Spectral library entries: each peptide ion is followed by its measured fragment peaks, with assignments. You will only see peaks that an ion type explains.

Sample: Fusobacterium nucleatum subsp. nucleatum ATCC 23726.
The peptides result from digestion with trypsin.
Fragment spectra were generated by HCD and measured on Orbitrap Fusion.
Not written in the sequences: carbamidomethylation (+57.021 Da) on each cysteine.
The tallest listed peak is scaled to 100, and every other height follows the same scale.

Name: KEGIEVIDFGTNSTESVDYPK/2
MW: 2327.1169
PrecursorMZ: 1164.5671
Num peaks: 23
201.1239 13 internal EV-CO
226.1555 18 y2-H2O
229.1188 20 internal EV
240.1348 16 b2-H2O
244.1662 100 y2
258.1459 18 b2
300.1563 20 internal EGI
399.2258 15 internal GIEV
400.2571 24 a4
407.2303 41 y3
428.2524 15 b4
429.1994 11 internal EGIE
522.2573 24 y4
529.3001 13 a5
557.2949 18 b5
628.3688 26 a6
656.3649 34 b6
708.3599 20 y6
769.4495 27 b7
884.4771 18 b8
1297.6001 14 y12
1444.6642 21 y13
1559.7001 18 y14
Reliability: very high, 99%

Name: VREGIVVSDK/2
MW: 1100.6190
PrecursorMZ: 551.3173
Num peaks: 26
129.1023 66 y1-H2O
130.0863 46 y1-NH3
147.1129 100 y1
239.1507 15 b2-NH3
244.1296 8 y2-H2O
256.1773 6 b2
262.1402 45 y2
331.1619 9 y3-H2O
349.1726 62 y3
425.2154 5 b4-NH3
448.2414 17 y4
527.3312 15 a5
538.2998 7 b5-NH3
542.3132 12 precursor-H2O 2+
547.3105 5 y5
555.3262 47 b5
626.4002 38 a6
637.3689 5 b6-NH3
654.3954 96 b6
725.4689 54 a7
753.4638 48 b7
812.5013 19 a8
822.4853 9 b8-H2O
840.4963 19 b8
846.4590 5 y8
955.5228 57 b9
Reliability: very high, 99%

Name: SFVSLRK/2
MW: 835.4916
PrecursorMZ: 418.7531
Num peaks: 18
120.0808 22 imm F
129.1024 11 y1-H2O
130.0864 7 y1-NH3
147.1129 10 y1
173.1287 3 internal SL-CO
201.1236 3 internal SL
207.1131 100 a2
235.1081 16 b2
286.1878 6 y2-NH3
357.2250 3 internal SLR
375.2356 22 y6 2+
399.2719 3 y3-NH3
416.2988 4 y3
456.2938 5 internal VSLR
486.3042 5 y4-NH3
503.3305 38 y4
585.3735 4 y5-NH3
602.3990 39 y5
Reliability: very high, 99%